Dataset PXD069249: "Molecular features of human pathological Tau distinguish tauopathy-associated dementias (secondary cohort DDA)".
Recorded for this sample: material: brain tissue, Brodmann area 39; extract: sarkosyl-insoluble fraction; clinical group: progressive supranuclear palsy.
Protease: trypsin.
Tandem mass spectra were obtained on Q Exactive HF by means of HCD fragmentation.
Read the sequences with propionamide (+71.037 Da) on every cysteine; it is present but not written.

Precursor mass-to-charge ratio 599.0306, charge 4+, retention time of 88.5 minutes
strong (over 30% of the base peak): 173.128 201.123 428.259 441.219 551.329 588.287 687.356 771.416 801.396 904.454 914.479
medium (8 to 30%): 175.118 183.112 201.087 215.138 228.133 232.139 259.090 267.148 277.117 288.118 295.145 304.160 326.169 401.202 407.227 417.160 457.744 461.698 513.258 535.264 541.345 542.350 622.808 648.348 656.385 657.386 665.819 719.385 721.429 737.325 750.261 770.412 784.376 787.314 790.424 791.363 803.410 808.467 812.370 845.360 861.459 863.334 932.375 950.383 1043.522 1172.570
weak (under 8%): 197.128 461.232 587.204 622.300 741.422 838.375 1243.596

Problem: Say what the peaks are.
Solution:
* 175.118 = y1
* 304.160 = y2
* 441.219 = y3
* 588.287 = y4
* 687.356 = y5
* 801.396 = y6
* 401.202 = y6(2+)
* 914.479 = y7
* 457.744 = y7(2+)
* 1043.522 = y8
* 1172.570 = y9
* 1243.596 = y10
* 622.300 = y10(2+)
* 665.819 = y11(2+)
* 201.123 = b2
* 787.314 = b7
* 950.383 = b8
* 784.376 = y6-17
* 513.258 = y8-18(2+)
* 183.112 = b2-18
* 932.375 = b8-18
* 845.360 = b15-17(2+)
* 173.128 = a2
* 201.087 = AE internal
* 228.133 = LN internal
* 259.090 = EE internal
* 288.118 = SAE internal
* 417.160 = SAEE internal

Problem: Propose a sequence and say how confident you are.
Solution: TVM[Oxidation]AHGCYLSAEELNVFHER
P(correct): 99%